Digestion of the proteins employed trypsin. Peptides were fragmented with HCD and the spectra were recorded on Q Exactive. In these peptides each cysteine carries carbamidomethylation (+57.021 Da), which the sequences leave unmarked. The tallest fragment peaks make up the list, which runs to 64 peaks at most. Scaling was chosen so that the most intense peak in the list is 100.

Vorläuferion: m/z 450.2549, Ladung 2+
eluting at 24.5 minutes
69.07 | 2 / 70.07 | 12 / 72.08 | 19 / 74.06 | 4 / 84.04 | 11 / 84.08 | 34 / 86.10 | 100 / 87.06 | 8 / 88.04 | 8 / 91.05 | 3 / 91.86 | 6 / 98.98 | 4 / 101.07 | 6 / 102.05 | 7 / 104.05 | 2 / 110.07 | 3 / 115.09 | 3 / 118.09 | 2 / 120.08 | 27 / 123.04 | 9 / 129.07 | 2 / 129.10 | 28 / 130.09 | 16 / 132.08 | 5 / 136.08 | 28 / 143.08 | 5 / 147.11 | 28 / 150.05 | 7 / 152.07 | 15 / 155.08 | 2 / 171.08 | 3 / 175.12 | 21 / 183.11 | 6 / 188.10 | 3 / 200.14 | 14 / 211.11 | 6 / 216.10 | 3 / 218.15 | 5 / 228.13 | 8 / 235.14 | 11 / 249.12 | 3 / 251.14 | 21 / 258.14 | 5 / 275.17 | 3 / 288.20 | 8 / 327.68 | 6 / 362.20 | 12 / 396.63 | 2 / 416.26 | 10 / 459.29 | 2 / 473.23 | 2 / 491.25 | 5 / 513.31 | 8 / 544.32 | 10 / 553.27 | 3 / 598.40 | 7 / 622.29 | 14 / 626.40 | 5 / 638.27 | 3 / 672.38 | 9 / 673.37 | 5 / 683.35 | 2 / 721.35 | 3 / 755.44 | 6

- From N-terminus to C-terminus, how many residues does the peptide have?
  Residues: 7.

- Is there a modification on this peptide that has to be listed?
  None to report.

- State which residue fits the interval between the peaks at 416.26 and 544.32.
  A difference of 128.06 is observed; it matches glutamine (Q), residue mass 128.06.

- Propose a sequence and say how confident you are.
  1. LNQQQLR | 99%

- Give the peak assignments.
  immonium L/I	86.10
y1+	175.12
a2+	200.14
immonium Q-NH3	84.04
y3+	416.26
y4+	544.32
y5+	672.38
y2+	288.20
b2+	228.13
immonium N	87.06
immonium Q	101.07
b2-NH3+	211.11

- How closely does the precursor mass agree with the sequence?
  Taking 450.2565 as the calculated m/z, the error equals -3.6 ppm.